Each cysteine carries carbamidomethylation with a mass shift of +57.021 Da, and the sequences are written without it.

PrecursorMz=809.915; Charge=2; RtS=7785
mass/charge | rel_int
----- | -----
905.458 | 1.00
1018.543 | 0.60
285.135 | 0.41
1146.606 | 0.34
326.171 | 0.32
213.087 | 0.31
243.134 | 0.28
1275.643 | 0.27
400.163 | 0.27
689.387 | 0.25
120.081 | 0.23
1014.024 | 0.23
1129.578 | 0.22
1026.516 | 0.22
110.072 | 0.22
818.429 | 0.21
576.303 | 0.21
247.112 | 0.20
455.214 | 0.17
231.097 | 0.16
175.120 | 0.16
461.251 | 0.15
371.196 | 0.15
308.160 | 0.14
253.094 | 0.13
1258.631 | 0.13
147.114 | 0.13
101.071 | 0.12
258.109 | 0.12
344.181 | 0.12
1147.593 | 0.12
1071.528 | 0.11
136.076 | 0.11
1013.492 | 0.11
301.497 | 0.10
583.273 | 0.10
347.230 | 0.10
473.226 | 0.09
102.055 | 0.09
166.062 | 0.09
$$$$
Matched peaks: 101.07: imm(Q) | 102.06: a1 | 147.11: y1 | 213.09: b2-18 | 231.10: b2 | 243.13: internal LE | 258.11: internal EQ | 326.17: b3-18 | 344.18: b3 | 347.23: y3 | 371.20: internal LEQ | 455.21: b4-18 | 473.23: b4 | 576.30: y5 | 583.27: b5-18 | 689.39: y6 | 818.43: y7 | 905.46: y8 | 1018.54: y9 | 1026.52: b9-17 | 1129.58: y10-17 | 1146.61: y10 | 1258.63: y11-17 | 1275.64: y11
What it could be:
#1 ETLEQLSEINDSLK [confident]
Chemical formula: C68H115N17O28; Calculated mass: 1617.8097 Da; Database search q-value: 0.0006; Protein's organism: Gallus gallus

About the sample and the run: Recorded for this sample: organism: Gallus gallus; fraction: high-pH fraction 7. Peptides were produced with trypsin as the protease. MS/MS on Q Exactive, fragmentation by HCD.